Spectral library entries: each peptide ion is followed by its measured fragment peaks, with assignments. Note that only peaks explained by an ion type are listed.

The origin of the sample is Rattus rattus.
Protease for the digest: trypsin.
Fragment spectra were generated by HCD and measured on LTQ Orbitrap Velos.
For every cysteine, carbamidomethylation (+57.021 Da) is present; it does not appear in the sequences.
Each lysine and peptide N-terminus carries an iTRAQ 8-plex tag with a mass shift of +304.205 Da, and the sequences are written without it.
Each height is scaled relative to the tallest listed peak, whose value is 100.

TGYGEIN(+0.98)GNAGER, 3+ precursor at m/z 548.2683
```text
102.06; 15 <imm(E)>
136.08; 36 <imm(Y)>
158.09; 8 <y1-NH3>
175.12; 34 <y1>
187.07; 23 <int(GE)>
305.21; 8 <cleaved tag>
361.18; 14 <y3>
406.26; 15 <b1>
432.22; 13 <y4>
445.28; 9 <b2-H2O>
463.28; 41 <b2>
546.26; 7 <y5>
586.26; 8 <y6-NH3>
598.35; 21 <a3>
603.28; 100 <y6>
626.34; 27 <b3>
683.36; 39 <b4>
701.29; 7 <y7-NH3>
718.31; 75 <y7>
784.41; 17 <a5>
812.41; 60 <b5>
831.40; 15 <y8>
```
Match probability: 99%